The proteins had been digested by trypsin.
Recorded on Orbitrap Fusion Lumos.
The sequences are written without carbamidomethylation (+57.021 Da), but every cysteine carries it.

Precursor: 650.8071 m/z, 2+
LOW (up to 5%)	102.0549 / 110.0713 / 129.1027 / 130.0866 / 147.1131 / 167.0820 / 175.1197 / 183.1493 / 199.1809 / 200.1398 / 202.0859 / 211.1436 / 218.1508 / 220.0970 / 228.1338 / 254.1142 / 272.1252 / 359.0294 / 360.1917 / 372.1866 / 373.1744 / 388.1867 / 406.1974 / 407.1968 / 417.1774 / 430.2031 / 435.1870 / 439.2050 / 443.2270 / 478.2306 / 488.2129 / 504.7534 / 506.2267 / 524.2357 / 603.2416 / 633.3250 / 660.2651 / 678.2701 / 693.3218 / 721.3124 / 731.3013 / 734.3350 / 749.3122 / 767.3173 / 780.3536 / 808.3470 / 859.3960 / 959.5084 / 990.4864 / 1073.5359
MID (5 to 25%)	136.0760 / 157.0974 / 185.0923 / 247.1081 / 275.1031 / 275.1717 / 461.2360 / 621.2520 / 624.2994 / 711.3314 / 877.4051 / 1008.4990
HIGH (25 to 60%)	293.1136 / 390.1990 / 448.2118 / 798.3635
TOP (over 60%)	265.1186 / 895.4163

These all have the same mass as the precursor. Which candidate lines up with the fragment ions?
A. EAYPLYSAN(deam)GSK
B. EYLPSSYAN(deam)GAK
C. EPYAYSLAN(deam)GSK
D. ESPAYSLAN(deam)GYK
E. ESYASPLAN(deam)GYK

EYLPSSYAN(deam)GAK, option B. The b and y ions that match come to 3 for A, 14 for B, 3 for C, 1 for D and 2 for E.

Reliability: 99%
Peak annotations: y(1) = 147.1131, y(2) = 218.1508, y(3) = 275.1717, y(4) = 390.1990, y(5) = 461.2360, y(6) = 624.2994, y(7) = 711.3314, y(8) = 798.3635, y(9) = 895.4163, y(9)²⁺ = 448.2118, y(10) = 1008.4990, y(10)²⁺ = 504.7534, b(2) = 293.1136, b(3) = 406.1974, y(1)-H2O = 129.1027, y(1)-NH3 = 130.0866, y(2)-H2O = 200.1398, y(4)-H2O = 372.1866, y(4)-NH3 = 373.1744, y(7)-H2O = 693.3218, y(8)-H2O = 780.3536, y(9)-H2O = 877.4051, y(9)-H2O²⁺ = 439.2050, y(10)-H2O = 990.4864, b(2)-H2O = 275.1031, b(3)-H2O = 388.1867, a(1) = 102.0549, a(2) = 265.1186, int(PS-CO) = 157.0974, int(PS-H2O) = 167.0820, int(LP-CO) = 183.1493, int(PS) = 185.0923, int(LP) = 211.1436, int(PSS-H2O) = 254.1142, int(PSS) = 272.1252, int(PSSY) = 435.1870, int(PSSYA) = 506.2267, int(PSSYAN(deam)) = 621.2520, immonium Y = 136.0760